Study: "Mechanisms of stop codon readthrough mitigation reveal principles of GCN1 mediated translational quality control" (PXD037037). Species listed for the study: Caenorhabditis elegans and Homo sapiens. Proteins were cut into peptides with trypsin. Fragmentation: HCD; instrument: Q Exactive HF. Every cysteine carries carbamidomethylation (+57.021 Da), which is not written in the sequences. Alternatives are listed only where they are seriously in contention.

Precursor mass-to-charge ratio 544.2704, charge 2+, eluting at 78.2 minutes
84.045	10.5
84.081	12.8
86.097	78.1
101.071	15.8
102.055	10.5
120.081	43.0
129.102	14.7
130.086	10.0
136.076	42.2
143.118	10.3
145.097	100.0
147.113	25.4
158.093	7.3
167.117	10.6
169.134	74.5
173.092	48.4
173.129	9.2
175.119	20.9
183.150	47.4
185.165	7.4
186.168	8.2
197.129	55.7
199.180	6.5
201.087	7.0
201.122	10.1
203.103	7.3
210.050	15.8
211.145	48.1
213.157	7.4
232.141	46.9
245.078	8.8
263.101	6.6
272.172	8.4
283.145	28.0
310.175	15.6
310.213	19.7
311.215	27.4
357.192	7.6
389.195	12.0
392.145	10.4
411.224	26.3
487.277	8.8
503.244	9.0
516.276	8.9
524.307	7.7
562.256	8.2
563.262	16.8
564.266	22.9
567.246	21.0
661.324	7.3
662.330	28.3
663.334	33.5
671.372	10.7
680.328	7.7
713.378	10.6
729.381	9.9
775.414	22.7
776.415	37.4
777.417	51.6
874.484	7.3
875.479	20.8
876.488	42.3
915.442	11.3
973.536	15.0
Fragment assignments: 147.113 -> y1, 310.175 -> y2, 411.224 -> y3, 524.307 -> y4, 671.372 -> y5, 915.442 -> y7, 173.092 -> b2, 129.102 -> y1-H2O, 130.086 -> y1-NH3, 145.097 -> a2, 392.145 -> int. EDF, 84.045 -> imm. E-H2O, 84.081 -> imm. K-NH3, 86.097 -> imm. L/I, 102.055 -> imm. E, 120.081 -> imm. F, 136.076 -> imm. Y
Matches:
  TAEDFITYK | confident, 99%
Calculated mass: 1086.5233 Da
Precursor mass error: +2.7 ppm
Matched intensity: 34%
Cleavages seen: 6 of 8
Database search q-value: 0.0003
From protein: long-chain-fatty-acid--CoA ligase (acs-4, Q20121)
Precursor neutral mass: 1086.526 Da